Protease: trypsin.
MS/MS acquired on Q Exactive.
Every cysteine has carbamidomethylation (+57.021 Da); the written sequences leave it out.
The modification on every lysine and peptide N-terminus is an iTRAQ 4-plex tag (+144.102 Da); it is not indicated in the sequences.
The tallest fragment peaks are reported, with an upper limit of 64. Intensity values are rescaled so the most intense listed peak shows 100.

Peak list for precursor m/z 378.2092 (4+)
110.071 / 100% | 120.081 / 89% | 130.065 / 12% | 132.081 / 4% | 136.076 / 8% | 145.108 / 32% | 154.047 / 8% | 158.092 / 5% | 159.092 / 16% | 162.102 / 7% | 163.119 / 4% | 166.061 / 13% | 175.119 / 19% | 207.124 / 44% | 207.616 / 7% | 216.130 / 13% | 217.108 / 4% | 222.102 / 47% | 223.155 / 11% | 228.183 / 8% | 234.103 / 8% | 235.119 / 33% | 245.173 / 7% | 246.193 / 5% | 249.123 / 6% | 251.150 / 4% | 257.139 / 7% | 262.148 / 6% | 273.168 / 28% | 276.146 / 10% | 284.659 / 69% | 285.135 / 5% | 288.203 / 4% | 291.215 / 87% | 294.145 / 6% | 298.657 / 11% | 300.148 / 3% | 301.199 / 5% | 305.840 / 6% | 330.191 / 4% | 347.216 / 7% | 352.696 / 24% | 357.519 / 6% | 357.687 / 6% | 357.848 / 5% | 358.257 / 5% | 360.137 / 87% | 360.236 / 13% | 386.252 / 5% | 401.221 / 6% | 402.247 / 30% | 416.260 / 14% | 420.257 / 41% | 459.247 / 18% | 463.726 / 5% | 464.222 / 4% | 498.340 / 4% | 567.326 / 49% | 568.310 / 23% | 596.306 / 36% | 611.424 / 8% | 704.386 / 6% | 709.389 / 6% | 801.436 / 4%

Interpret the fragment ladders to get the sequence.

Converting the precursor at m/z 378.2092 (4+) to neutral mass gives 1508.808 Da.

y ions read from the C-terminal end; the starting point is water plus a proton (19.018):
y1 291.215: +272.197 = K(+144.10)
y2 420.257: +129.042 = E
y3 567.326: +147.069 = F
y4 704.386: +137.060 = H
y5 801.436: +97.050 = P
Step from the last y ion to MH+: 708.38 = residues not identified by this step

b fragments, read from the N-terminus, starting with one proton (1.007):
b1 273.168: +272.161 = Q with the terminal +144.10
b2 459.247: +186.079 = W
b3 596.306: +137.059 = H
b4 709.389: +113.083 = L/I

The spectrum is assigned to QWHIPHFEK, calculated mass 1508.813 Da. The steps do not tell L from I, so the letters chosen there are not shown by the ladders.

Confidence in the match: confident, 99%
What each peak is:
H immonium: 110.071
F immonium: 120.081
y_1: 291.215
y_3: 567.326
int PH-CO: 207.124
y_2: 420.257
b_3: 596.306
int PH: 235.119
tag ion: 145.108
y_2-H2O: 402.247
b_1: 273.168
y_4++: 352.696
a_3: 568.310
b_2: 459.247
W immonium: 159.092
b_3++: 298.657
int HI-CO: 223.155
a_1: 245.173
int HF-CO: 257.139
b_4: 709.389
y_4: 704.386
y_5++: 401.221
int HF: 285.135
int HI: 251.150
y_5: 801.436